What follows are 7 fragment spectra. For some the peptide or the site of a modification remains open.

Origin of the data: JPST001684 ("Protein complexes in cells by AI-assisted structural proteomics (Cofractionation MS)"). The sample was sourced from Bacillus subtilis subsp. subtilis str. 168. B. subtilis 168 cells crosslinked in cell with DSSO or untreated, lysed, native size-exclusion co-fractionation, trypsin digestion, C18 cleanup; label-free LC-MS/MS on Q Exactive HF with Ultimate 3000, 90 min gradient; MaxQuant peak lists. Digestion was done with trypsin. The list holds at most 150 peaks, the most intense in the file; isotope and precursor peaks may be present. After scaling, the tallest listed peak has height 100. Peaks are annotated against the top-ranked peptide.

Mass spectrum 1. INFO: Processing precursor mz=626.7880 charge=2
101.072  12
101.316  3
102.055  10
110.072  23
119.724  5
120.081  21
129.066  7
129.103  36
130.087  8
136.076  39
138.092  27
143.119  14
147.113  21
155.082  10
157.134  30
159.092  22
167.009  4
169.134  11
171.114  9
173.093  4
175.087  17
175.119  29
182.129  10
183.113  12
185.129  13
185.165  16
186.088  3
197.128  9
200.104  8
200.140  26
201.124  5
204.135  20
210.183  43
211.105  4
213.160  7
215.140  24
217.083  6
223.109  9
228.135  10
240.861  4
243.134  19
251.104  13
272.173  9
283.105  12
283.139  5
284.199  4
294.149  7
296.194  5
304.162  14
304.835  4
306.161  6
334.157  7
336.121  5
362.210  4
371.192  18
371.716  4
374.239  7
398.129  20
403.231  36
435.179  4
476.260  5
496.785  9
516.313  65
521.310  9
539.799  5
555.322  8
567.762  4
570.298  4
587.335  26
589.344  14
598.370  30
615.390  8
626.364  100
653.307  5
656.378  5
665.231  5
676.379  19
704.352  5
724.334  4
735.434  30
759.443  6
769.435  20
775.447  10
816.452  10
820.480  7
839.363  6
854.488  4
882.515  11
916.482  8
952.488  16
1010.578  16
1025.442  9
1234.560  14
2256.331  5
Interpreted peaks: y1 +K (147.113); y2 +M(+15.99) (294.149); y5 +EMV (653.307); y6 +A (724.334); y7 +D (839.363); y8 +W (1025.442); b2 +QV (228.135); y1-H2O (129.103); y1-NH3 (130.087); b2-NH3 (211.105); a1 (101.072); a2 (200.140); imm(E) (102.055); imm(W) (159.092)
Candidates, best first:
1. QVWDAEMVM(+15.99)K: probable

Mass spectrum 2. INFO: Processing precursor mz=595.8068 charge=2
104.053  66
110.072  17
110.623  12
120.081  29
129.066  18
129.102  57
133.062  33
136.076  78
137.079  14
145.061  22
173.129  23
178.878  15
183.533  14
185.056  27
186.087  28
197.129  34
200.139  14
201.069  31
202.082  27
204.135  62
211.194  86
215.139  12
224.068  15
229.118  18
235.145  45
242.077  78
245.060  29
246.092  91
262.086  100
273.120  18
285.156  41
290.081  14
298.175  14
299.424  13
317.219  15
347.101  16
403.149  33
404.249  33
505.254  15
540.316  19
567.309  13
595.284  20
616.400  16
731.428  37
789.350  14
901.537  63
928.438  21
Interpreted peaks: y2 +GK (204.135); y3 +I (317.219); y4 +S (404.249); y6 +VI (616.400); y7 +D (731.428); y9 +GL (901.537); b2 +DC[+71.0371] (290.081); b3 +G (347.101); y1-H2O (129.102); a2 (262.086)
Candidates, best first:
1. DC[+71.0371]GLDVISIGK: probable

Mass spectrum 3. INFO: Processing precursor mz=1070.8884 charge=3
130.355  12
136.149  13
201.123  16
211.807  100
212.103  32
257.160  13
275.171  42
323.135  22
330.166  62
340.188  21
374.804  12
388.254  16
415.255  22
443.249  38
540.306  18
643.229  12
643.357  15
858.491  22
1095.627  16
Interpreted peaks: y2 +QK (275.171); y3 +I (388.254); y7 (858.491); b3 +LTD (330.166); b4 +I (443.249); b10 (1095.627); y2-H2O (257.160); a4 (415.255); IS internal (201.123); PN internal (212.103); PEL internal (340.188)
Candidates, best first:
1. LTDIISPELIEPNLSGETSDDIIDELIQK: probable

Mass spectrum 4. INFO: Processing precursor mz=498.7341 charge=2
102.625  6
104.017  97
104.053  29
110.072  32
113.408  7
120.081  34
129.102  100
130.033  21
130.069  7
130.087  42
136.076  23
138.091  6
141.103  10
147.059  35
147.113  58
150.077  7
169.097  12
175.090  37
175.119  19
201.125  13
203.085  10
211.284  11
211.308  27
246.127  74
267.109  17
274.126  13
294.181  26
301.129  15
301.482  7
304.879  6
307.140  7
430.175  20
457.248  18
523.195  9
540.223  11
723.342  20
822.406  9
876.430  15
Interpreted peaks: y1 +K (147.113); y2 +F (294.181); y3 +Y (457.248); y5 +EH (723.342); y6 +V (822.406); b2 +C[+71.0371]V (274.126); b4 +EH (540.223); y1-H2O (129.102); y1-NH3 (130.087); a1 (147.059); a2 (246.127); EH internal (267.109); HY internal (301.129); EHY internal (430.175); imm(H) (110.072); imm(F) (120.081); imm(Y) (136.076)
Candidates, best first:
1. C[+71.0371]VEHYFK: probable

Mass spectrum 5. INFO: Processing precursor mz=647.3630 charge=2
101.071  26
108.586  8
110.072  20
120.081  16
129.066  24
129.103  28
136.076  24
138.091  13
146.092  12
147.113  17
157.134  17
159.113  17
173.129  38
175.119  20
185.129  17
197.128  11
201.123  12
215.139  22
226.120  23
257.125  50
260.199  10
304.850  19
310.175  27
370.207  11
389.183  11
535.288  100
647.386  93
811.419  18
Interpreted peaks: y1 +K (147.113); y2 +Y (310.175); y4 +PQ (535.288); b2 +AG (129.066); b3 +Q (257.125); b4 +I (370.207); y1-H2O (129.103); a2 (101.071); PQ internal (226.120); PQY internal (389.183); imm(Y) (136.076)
Candidates, best first:
1. AGQILYIPQYK: confident

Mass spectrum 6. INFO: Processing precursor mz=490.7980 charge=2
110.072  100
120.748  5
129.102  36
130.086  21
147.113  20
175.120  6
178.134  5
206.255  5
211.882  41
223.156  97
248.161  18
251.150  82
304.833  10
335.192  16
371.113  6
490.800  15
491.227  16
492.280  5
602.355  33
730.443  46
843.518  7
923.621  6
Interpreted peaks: y1 +K (147.113); y2 +T (248.161); y3 +S (335.192); y6 +PGI (602.355); y7 +K (730.443); y8 +I (843.518); b2 +HI (251.150); y1-H2O (129.102); y1-NH3 (130.086); a2 (223.156); parent^2 (490.800); imm(H) (110.072)
Candidates, best first:
1. HIKPGISTK: confident

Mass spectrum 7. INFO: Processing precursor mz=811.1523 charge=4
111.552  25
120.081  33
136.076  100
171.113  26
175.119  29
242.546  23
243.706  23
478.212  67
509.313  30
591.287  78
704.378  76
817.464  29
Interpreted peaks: y1 +R (175.119); y3 +C[+71.0371]E (478.212); y4 +L (591.287); y5 +I (704.378); y6 +I (817.464); b2 +GL (171.113); b6-H2O (509.313); imm(F) (120.081); imm(Y) (136.076)
Candidates, best first:
1. GLAATISEFINAAEYIMSQGNDQIILC[+71.0371]ER: possible